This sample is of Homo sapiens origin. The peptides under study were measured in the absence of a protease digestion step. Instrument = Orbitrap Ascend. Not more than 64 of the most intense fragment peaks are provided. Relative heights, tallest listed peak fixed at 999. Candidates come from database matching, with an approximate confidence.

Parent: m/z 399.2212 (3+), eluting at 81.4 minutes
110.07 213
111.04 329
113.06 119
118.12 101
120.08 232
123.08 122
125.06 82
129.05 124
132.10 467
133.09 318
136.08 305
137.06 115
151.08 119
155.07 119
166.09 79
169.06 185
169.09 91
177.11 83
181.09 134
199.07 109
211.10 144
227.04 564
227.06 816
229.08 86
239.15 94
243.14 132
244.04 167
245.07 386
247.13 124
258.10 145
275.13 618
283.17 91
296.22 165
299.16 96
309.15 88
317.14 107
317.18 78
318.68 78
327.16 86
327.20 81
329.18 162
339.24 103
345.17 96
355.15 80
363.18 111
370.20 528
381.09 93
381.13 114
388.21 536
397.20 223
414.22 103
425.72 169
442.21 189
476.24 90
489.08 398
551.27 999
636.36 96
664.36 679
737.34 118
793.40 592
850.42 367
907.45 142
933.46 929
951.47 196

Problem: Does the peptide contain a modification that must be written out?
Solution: No, nothing to report.

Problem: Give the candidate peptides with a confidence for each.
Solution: HHIYLEGTLL
Assignment confidence: 0.99
Alternatives: none

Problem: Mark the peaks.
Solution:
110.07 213 H immonium
111.04 329 none
113.06 119 none
118.12 101 none
120.08 232 none
123.08 122 none
125.06 82 none
129.05 124 none
132.10 467 y1+
133.09 318 none
136.08 305 Y immonium
137.06 115 none
151.08 119 none
155.07 119 none
166.09 79 none
169.06 185 none
169.09 91 none
177.11 83 none
181.09 134 none
199.07 109 none
211.10 144 none
227.04 564 none
227.06 816 none
229.08 86 none
239.15 94 none
243.14 132 LE internal
244.04 167 none
245.07 386 none
247.13 124 a2+
258.10 145 none
275.13 618 b2+
283.17 91 none
296.22 165 none
299.16 96 none
309.15 88 none
317.14 107 none
317.18 78 none
318.68 78 none
327.16 86 none
327.20 81 none
329.18 162 none
339.24 103 none
345.17 96 none
355.15 80 none
363.18 111 none
370.20 528 b3-H2O+
381.09 93 none
381.13 114 none
388.21 536 b3+
397.20 223 b6++
414.22 103 HIY internal
425.72 169 b7++
442.21 189 none
476.24 90 b8++
489.08 398 none
551.27 999 b4+
636.36 96 a5+
664.36 679 b5+
737.34 118 none
793.40 592 b6+
850.42 367 b7+
907.45 142 none
933.46 929 b8-H2O+
951.47 196 b8+

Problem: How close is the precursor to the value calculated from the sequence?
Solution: The theoretical m/z is 399.2205, which gives an error of +1.7 ppm.

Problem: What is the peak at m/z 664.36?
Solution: The peak at m/z 664.36 belongs to b5+, i.e. the first 5 residues (HHIYL), charge 1+.

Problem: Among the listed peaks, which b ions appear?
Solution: b2, b3, b4, b5, b6, b7 and b8.